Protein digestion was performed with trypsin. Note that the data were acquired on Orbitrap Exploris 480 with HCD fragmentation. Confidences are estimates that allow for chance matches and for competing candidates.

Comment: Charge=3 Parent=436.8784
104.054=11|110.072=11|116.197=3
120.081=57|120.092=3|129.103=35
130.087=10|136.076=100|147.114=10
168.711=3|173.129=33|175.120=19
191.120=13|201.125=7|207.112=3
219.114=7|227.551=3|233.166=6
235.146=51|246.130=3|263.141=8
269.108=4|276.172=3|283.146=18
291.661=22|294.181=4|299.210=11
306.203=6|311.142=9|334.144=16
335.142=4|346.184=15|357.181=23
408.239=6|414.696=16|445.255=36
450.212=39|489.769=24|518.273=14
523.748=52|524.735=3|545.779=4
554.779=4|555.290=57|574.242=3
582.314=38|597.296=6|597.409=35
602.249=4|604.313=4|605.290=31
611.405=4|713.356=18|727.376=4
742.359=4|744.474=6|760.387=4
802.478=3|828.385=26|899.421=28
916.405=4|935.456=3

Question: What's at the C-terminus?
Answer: The residue is arginine (R).

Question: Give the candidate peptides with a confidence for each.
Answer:
1. VYFADMHVNGR: 99%

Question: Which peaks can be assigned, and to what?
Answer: {"imm(Y)": 136.076, "imm(F)": 120.081, "y9++": 523.748, "a2": 235.146, "y8++": 450.212, "y5": 582.314, "y4": 445.255, "y8": 899.421, "y7": 828.385, "y6++": 357.181, "y5++": 291.661, "y1": 175.120, "y6": 713.356, "y5-NH3++": 283.146, "y7++": 414.696, "int(FAD)": 334.144, "y3": 346.184, "int(FA-CO)": 191.120, "imm(M)": 104.054, "imm(H)": 110.072, "int(YF)": 311.142, "b2": 263.141, "int(FA)": 219.114, "int(MH)": 269.108}

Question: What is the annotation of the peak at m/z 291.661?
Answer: Ion: y5++. m/z: 291.661. Corresponds to the last 5 residues (HVNGR), charge 2+.

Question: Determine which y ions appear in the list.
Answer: y1, y3, y4, y5, y6, y7, y8 and y9.